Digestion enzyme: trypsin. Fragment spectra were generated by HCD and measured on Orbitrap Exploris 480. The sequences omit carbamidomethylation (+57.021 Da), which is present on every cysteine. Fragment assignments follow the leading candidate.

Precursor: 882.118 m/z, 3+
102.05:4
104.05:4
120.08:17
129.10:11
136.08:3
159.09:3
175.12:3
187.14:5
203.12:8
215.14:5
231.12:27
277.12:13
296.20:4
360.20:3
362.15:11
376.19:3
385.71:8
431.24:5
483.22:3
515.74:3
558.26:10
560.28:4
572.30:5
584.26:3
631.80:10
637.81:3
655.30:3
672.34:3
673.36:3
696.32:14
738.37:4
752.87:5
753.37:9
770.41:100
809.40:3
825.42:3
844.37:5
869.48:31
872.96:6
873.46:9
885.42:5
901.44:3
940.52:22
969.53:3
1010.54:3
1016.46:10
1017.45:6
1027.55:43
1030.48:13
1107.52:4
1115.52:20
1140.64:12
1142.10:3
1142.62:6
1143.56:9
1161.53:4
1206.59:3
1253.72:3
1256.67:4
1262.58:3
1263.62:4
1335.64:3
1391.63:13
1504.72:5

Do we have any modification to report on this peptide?
No modifications to list.

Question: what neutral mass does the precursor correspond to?
2643.332 Da, found by subtracting 1.00728 from the m/z and multiplying the difference by 3.

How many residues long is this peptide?
Residue count: 25.

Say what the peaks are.
Imm-E 102.05, Imm-M 104.05, Imm-F 120.08, y1 175.12, a2 203.12, b2 231.12, internal FE 277.12, y3 360.20, b3 362.15, internal VFE 376.19, y7++ 385.71, y4 431.24, internal PGDNV 483.22, y5 560.28, internal PGDNVT 584.26, y6 673.36, y7 770.41, b8 844.37, y8 869.48, y9 940.52, b10 1016.46, y10 1027.55, b11 1115.52, y11 1140.64, y22++ 1142.10, y12 1253.72, b12 1262.58, b13 1391.63, b14 1504.72

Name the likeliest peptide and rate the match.
MVMPGDNVTAVFELISAVPLEAGQR 99%